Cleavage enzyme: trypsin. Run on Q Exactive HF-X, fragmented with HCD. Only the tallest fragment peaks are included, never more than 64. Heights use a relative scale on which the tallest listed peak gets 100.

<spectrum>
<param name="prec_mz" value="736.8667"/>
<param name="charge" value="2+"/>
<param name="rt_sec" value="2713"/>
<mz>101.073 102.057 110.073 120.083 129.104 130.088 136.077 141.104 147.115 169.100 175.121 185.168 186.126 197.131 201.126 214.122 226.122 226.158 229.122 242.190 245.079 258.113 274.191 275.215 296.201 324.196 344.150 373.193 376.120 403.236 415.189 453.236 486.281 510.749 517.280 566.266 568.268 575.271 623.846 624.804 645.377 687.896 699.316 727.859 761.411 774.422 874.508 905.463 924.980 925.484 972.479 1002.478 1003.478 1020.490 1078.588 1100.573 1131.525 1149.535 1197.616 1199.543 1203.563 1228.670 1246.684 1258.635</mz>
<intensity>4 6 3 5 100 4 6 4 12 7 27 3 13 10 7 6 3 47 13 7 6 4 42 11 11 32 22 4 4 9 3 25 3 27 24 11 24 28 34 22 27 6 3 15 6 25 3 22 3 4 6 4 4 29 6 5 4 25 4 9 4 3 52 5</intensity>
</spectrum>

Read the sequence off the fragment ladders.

The precursor has m/z 736.8667 and charge 2+, which gives a neutral mass of 1471.719 Da.

Here is the y series, read from the C-terminus and starting from water plus a proton (19.018):
y1 175.121: +156.103 = R
y2 274.191: +99.070 = V
y3 403.236: +129.045 = E
y4 517.280: +114.044 = N
y5 645.377: +128.097 = K
y6 774.422: +129.045 = E
y7 905.463: +131.041 = M
y8 1020.490: +115.027 = D
y9 1149.535: +129.045 = E
From the last y ion to the intact peptide (MH+): 323.19 = an unread stretch

b-ion series, N-terminus onward, starting at 1.007 (a proton):
b ion 324.196: +323.189 = an unread stretch
b ion 453.236: +129.040 = E
b ion 568.268: +115.032 = D
b ion 699.316: +131.048 = M
b ion 1199.543: +500.227 = an unread stretch
MH+ minus water minus the last b ion: 255.17 = a gap consistent with R + V

Combined: <gap 323.189>EDMEKNEVR. These steps give only the mass of each gap.

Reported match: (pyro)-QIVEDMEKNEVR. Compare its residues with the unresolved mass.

(pyro)-QIV weighs 323.185, for the gap of 323.189.
Total: 1471.698 Da calculated, 1471.719 Da from the precursor.

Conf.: confident
Peak identities:
ion	m/z
y_1	175.121
y_2	274.191
y_3	403.236
y_4	517.280
y_5	645.377
y_6	774.422
y_7	905.463
y_8	1020.490
y_8++	510.749
y_9	1149.535
y_9++	575.271
y_10++	624.804
b_3	324.196
b_4	453.236
b_5	568.268
b_6	699.316
b_10	1199.543
y_8-H2O	1002.478
y_9-H2O	1131.525
y_9-H2O++	566.266
a_2	197.131
a_3	296.201
parent-H2O++	727.859
internal-VE-CO	201.126
internal-VE	229.122
internal-ED	245.079
internal-VED	344.150
internal-EDM	376.120
Q immonium	101.073
E immonium	102.057
y_8-H2O iso1	1003.478